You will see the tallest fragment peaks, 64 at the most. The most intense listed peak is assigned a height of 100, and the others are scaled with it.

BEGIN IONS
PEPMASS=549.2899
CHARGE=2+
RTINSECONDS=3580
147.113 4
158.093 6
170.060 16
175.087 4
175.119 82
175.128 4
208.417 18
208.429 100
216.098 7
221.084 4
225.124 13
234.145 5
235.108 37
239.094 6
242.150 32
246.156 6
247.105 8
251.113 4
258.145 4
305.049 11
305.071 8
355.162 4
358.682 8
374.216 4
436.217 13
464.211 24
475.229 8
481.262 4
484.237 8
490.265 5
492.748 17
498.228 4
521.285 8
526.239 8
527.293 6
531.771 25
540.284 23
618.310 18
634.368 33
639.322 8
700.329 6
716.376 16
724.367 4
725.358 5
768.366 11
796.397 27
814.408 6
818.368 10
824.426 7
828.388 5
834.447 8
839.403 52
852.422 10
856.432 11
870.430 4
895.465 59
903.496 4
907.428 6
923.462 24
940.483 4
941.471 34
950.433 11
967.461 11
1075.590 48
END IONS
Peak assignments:
158.093,y1-NH3
175.119,y1
225.124,b2-NH3
242.150,b2
246.156,y2
374.216,y3
436.217,a4
464.211,b4
484.237,y8-NH3^2+
492.748,y8^2+
521.285,y4
540.284,p-H2O^2+
634.368,y5
724.367,b6
768.366,y6-NH3
824.426,a7
839.403,y7-NH3
852.422,b7
856.432,y7
895.465,a8
923.462,b8
967.461,y8-NH3
Proposed peptide: LQAEIFQAR + a sodium ion in place of a proton (+21.982 Da) (site open) [very likely]
Source protein: Apolipoprotein E (Apoe, P08226)
Location: 262-270

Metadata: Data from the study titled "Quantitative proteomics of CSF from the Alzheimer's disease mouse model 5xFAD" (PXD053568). Sample from Mus musculus. Sample conditions: material: cerebrospinal fluid. The digesting enzyme was trypsin. Spectra from Q Exactive HF, fragmentation method HCD.